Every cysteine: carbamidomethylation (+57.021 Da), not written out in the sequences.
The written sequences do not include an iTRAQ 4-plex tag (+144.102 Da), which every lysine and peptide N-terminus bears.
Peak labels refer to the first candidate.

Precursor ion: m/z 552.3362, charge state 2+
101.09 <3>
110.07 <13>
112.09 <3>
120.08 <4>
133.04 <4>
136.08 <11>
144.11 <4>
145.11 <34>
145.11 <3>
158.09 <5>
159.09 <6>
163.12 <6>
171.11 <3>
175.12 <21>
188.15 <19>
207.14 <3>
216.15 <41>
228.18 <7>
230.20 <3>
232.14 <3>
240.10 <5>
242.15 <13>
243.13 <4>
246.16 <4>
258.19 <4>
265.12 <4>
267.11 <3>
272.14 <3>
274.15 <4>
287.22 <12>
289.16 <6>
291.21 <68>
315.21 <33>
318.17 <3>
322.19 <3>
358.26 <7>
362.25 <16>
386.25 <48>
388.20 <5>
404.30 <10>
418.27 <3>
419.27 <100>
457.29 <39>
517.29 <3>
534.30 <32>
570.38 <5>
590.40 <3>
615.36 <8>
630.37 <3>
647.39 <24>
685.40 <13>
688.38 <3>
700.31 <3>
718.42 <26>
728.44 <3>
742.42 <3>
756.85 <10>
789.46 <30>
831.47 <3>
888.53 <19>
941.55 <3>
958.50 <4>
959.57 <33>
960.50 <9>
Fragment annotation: 291.21 (y1 +K) | 362.25 (y2 +A) | 419.27 (y3 +G) | 534.30 (y4 +D) | 647.39 (y5 +L) | 718.42 (y6 +A) | 789.46 (y7 +A) | 888.53 (y8 +V) | 216.15 (b1 +A) | 315.21 (b2 +V) | 386.25 (b3 +A) | 457.29 (b4 +A) | 570.38 (b5 +L) | 685.40 (b6 +D) | 742.42 (b7 +G) | 188.15 (a1) | 287.22 (a2) | 358.26 (a3) | 171.11 (internal VA) | 242.15 (internal VAA) | 145.11 (tag ion)
Suggested sequence: AVAALDGAK - very strong
Modified residues: only the fixed ones; Theoretical neutral mass: 1102.6590 Da; Matched intensity: 70%; Species: Mus musculus; Neutral mass: 1102.658 Da; Stretches of unproven order: none

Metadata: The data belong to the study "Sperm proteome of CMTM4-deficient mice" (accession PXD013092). The sample is from Mus musculus. The proteins underwent trypsin digestion. Instrument: Q Exactive.